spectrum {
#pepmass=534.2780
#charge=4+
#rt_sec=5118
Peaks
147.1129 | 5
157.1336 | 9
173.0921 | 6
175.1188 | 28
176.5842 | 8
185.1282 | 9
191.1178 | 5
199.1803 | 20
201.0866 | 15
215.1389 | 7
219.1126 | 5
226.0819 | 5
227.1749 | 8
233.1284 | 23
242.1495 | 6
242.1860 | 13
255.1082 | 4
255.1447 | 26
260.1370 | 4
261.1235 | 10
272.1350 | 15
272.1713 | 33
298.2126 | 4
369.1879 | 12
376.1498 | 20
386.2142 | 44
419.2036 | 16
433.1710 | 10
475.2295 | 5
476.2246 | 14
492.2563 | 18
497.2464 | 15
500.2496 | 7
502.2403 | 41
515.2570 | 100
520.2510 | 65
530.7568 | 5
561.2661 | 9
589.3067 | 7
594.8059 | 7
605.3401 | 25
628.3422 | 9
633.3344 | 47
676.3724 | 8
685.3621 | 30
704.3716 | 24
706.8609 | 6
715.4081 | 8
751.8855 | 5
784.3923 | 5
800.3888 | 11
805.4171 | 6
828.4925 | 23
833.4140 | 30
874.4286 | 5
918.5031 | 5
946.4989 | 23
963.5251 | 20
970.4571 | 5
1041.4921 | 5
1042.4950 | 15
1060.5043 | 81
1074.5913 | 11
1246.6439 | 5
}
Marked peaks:
175.1188	y1
272.1713	y2
386.2142	y3
515.2570	y4
628.3422	y5
685.3621	y6
800.3888	y7
1060.5043	y9
530.7568	y9²⁺
594.8059	y10²⁺
272.1350	b2
419.2036	b3
520.2510	b4
633.3344	b5
704.3716	b6
833.4140	b7
946.4989	b8
1074.5913	b9
255.1447	y2-NH3
369.1879	y3-NH3
497.2464	y4-H2O
1042.4950	y9-H2O
706.8609	y12-H2O²⁺
255.1082	b2-NH3
502.2403	b4-H2O
492.2563	a4
605.3401	a5
676.3724	a6
805.4171	a7
918.5031	a8
157.1336	internal LA-CO
173.0921	internal AE-CO
185.1282	internal LA
201.0866	internal AE
215.1389	internal TL
233.1284	internal PY-CO
242.1860	internal LK
261.1235	internal PY
376.1498	internal PYD
433.1710	internal PYDG
Assignment: RDFTLAELKPYDGLENPR
ID confidence: 0.99
Molecular formula: C95H148N26O30; Calculated monoisotopic mass: 2133.0855 Da; Taxon: Dicentrarchus labrax; Neutral mass: 2133.083 Da; Order not shown by the fragments: R1-D2, P10-Y11

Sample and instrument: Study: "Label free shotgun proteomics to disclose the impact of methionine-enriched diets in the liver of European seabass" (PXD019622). This one is from Dicentrarchus labrax. Recorded for this sample: material: liver; time: 85 days of feeding. For digestion, trypsin was used. What were the spectra measured on? Q Exactive.